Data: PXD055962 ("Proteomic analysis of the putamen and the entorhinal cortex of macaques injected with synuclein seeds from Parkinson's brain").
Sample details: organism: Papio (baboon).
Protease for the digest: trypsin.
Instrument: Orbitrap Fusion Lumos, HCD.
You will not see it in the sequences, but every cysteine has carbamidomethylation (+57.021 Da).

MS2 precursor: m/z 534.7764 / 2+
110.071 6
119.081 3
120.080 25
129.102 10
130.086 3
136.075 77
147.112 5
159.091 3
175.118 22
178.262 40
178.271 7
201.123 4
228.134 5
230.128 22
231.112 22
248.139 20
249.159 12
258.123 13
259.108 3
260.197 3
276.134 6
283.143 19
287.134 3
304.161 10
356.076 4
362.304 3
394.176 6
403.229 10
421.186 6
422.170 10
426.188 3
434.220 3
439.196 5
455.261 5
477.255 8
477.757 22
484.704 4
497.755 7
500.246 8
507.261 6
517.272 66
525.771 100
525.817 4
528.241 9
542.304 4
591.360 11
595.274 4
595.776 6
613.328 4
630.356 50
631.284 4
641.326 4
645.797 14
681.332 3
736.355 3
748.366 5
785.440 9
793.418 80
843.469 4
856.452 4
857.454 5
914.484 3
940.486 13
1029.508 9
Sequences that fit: {"QFYINVER": "99%"}
PTMs: none | Error: -1.6 ppm | Explained intensity: 62% | Neutral mass: 1067.538 Da | Stretches of unproven order: none
Peak labels: imm. F = 120.080; imm. Y = 136.075; y1 = 175.118; internal-IN = 228.134; a2 = 248.139; b2-H2O = 258.123; b2-NH3 = 259.108; b2 = 276.134; y2-NH3 = 287.134; y2 = 304.161; y3 = 403.229; b3-H2O = 421.186; b3-NH3 = 422.170; b3 = 439.196; y4-NH3 = 500.246; y4 = 517.272; precursor-H2O^2 = 525.771; y5-NH3 = 613.328; y5 = 630.356; b6-NH3 = 748.366; y6 = 793.418; y7 = 940.486